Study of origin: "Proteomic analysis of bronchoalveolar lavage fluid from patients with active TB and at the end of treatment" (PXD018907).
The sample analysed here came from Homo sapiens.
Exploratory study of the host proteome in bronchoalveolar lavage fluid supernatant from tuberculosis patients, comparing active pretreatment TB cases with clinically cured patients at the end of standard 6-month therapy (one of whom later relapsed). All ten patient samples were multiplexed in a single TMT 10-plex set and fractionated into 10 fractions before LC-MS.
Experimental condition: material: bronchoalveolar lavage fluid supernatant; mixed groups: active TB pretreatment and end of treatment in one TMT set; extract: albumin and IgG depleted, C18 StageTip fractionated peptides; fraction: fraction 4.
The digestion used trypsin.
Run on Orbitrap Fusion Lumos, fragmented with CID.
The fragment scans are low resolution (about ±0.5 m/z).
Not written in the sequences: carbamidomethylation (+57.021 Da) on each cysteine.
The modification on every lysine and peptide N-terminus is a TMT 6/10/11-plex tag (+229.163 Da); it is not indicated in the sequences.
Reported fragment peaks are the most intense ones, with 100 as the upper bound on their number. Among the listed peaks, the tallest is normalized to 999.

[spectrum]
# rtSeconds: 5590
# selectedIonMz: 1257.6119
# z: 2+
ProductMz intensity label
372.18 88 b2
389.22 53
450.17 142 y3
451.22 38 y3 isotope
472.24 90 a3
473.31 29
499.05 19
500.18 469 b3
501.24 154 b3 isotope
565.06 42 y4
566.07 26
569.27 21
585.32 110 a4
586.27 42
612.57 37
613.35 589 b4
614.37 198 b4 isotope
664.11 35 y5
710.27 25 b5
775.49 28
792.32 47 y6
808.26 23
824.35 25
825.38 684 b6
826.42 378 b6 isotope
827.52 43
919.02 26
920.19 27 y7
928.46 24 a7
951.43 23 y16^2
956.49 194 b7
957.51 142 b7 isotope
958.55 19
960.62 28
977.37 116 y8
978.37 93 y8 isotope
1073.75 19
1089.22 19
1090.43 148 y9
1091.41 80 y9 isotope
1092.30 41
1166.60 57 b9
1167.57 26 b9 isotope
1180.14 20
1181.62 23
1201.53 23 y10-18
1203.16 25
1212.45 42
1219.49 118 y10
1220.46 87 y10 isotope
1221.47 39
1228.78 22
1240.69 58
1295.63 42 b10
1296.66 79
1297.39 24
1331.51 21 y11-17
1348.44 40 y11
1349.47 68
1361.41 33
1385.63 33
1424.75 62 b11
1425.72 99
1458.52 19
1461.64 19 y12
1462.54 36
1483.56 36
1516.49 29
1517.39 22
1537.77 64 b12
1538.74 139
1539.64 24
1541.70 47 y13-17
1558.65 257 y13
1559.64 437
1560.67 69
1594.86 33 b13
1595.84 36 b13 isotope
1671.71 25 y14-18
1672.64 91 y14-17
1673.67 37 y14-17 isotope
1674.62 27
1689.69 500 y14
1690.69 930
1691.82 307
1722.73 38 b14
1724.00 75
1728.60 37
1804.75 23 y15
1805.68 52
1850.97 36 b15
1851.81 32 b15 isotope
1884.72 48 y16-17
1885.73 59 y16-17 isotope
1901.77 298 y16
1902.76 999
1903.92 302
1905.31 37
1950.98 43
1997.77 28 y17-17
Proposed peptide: AAQLPDMPLEELGQQVDCDR [99%]
Calculated monoisotopic mass: 2513.2093 Da; Error: -0.0 ppm; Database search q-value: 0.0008; Organism: Homo sapiens; Neutral mass: 2513.209 Da; Residues the ladder does not order: A1-A2, C18-R20